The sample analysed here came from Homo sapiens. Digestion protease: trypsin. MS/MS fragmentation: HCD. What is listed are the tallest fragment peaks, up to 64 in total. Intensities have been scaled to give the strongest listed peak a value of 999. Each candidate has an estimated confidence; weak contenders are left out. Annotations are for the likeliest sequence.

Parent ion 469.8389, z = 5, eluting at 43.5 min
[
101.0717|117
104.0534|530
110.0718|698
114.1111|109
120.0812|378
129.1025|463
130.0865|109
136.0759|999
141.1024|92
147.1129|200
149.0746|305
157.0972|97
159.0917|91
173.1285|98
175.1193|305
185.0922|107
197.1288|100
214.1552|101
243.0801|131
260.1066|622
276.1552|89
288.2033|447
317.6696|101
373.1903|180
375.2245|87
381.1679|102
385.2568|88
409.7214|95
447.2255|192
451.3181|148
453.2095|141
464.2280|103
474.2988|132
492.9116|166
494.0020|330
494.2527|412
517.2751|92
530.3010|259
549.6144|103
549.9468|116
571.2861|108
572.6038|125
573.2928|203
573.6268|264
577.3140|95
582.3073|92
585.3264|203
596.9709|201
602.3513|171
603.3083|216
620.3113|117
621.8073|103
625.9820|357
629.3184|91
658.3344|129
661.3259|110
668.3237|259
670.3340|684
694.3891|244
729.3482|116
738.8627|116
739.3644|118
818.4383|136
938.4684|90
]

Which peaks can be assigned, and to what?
{"y1 +R": 175.1193, "y5": 603.3083, "y7 +SK": 818.4383, "y7^2+": 409.7214, "y10^2+ +GHQ(+0.98)": 571.2861, "y11^2+ +T": 621.8073, "y12^2+ +P": 670.3340, "y12^3+": 447.2255, "y13^2+ +H": 738.8627, "y13^3+": 492.9116, "y15^3+ +GL": 549.6144, "y16^3+ +A": 573.2928, "y17^3+ +A": 596.9709, "y18^2+ +S": 938.4684, "y18^3+": 625.9820, "y19^3+ +P": 658.3344, "b2 +MQ": 260.1066, "b3 +L": 373.1903, "y12-H2O^2+": 661.3259, "b2-NH3": 243.0801, "int PS-CO": 157.0972, "int PS": 185.0922, "imm(Q)": 101.0717, "imm(M)": 104.0534, "imm(H)": 110.0718, "y15^3+ 13C": 549.9468, "y16^3+ 13C": 573.6268, "y13^2+ 13C": 739.3644}

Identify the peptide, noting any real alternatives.
1) MQLPSAAGLHPTGHQ(+0.98)SKEELGR: 99%

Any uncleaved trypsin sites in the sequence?
1; cleavage was missed after K17.

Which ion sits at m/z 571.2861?
The ion at m/z 571.2861 is y10^2+, corresponding to the last 10 residues (GHQSKEELGR), charge 2+.